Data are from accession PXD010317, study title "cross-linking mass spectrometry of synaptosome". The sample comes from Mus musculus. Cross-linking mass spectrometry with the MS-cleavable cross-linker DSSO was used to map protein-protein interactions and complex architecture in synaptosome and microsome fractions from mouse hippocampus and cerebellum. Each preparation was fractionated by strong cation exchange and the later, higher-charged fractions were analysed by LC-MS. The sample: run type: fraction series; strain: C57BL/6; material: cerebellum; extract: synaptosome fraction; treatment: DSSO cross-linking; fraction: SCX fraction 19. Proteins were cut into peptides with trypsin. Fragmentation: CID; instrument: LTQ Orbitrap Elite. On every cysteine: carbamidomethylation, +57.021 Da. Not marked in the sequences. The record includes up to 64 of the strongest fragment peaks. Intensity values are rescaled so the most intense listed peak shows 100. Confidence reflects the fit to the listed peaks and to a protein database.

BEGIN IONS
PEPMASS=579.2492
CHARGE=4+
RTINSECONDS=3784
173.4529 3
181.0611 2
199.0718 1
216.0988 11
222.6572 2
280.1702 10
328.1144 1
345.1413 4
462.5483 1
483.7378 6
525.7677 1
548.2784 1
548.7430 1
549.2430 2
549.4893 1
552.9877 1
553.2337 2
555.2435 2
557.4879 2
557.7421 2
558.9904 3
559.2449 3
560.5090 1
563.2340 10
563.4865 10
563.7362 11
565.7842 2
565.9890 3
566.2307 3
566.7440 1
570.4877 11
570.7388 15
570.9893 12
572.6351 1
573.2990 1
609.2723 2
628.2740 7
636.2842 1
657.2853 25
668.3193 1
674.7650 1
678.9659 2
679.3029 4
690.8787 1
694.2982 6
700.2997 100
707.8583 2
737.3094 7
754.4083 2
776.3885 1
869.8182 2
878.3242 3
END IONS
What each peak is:
  199.0718 b2-17
  216.0988 b2
  222.6572 y3^2+
  280.1702 y4^2+
  328.1144 b3-17
  345.1413 b3
  483.7378 y7^2+
  557.4879 y17^4+
  557.7421 y17^4+ M+1
  609.2723 y13^3+
  628.2740 y14^3+
  657.2853 y15^3+
  674.7650 b11^2+
  700.2997 y16^3+
  869.8182 b14-17^2+
  878.3242 b14^2+
Possible sequences:
- SQESGYYDRM(+15.99)DYEDDRLR (90%)
PTMs: oxidation on M10
Chemical formula: C95H140N28O38S
Calculated monoisotopic mass: 2312.9604 Da
Error: +3.1 ppm
Intensity explained: 57%
Bond coverage: 8 of 17
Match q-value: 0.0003
Observed mass: 2312.968 Da